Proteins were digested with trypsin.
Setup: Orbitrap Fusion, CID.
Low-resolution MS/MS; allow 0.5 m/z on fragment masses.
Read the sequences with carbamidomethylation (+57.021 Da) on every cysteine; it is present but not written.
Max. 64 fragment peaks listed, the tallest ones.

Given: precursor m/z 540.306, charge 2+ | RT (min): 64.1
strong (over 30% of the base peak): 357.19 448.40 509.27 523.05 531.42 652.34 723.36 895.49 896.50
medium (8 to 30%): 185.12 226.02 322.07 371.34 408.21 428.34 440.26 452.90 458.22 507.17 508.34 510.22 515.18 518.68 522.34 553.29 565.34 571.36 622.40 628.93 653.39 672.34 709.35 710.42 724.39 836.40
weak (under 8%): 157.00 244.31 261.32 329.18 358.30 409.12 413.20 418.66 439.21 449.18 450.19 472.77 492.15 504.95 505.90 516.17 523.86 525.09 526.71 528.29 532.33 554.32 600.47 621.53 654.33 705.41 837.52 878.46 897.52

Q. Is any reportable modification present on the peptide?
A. No, there is none to report.

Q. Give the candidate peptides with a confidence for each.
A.
1. AIWSITFNK [0.99]

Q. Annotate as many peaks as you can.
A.
- 448.40: y7²⁺
- 895.49: y7
- 531.42: precursor-H2O²⁺
- 509.27: y4
- 896.50: y7 13C
- 709.35: y6
- 553.29: b5-H2O
- 622.40: y5
- 440.26: b4-H2O
- 408.21: y3
- 458.22: b4
- 185.12: b2
- 371.34: b3
- 672.34: b6
- 571.36: b5
- 510.22: y4 13C
- 492.15: y4-NH3
- 554.32: b5-H2O 13C
- 504.95: y8²⁺
- 878.46: y7-NH3
- 409.12: y3 13C

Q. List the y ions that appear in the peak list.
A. y3, y4, y5, y6, y7 and y8.